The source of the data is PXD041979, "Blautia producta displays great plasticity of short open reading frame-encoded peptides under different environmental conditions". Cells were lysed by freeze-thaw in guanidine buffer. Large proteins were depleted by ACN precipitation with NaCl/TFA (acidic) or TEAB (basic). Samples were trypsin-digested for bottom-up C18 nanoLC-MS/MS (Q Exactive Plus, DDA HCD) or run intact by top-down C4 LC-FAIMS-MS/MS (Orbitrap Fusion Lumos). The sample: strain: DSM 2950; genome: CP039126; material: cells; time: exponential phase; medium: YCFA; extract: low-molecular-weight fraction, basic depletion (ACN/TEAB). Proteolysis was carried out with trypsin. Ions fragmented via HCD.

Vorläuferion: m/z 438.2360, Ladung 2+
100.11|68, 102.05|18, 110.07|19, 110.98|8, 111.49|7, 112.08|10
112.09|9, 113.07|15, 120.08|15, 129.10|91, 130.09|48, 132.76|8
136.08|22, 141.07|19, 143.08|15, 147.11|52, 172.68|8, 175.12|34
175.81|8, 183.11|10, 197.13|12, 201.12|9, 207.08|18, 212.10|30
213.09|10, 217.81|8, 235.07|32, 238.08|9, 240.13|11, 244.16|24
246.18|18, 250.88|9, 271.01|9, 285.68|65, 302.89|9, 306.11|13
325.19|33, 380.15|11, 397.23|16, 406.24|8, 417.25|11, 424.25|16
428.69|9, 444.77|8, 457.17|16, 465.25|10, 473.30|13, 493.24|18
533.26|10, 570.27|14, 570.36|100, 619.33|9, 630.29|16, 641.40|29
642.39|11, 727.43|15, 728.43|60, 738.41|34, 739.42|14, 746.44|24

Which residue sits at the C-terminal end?
K, lysine.

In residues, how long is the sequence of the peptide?
Length: 8 residues.

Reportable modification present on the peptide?
Yes (oxidation on M1).

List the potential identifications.
M[+15.9949]SAPNLVK
Confidence in the match: very strong, 99%

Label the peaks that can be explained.
129.10	y1-H2O
130.09	y1-NH3
147.11	y1
207.08	a2
235.07	b2
246.18	y2
285.68	y5++
306.11	b3
325.19	int PNL
406.24	precursor-CH4SO++
424.25	int PNLV
473.30	y4
570.36	y5
630.29	b6
641.40	y6
728.43	y7

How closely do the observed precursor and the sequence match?
The theoretical value, m/z 438.2364, yields a relative error of -0.9 ppm.

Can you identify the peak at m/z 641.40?
You are looking at y6 at m/z 641.40, which corresponds to the last 6 residues (APNLVK), charge 1+.

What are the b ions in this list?
b2, b3 and b6.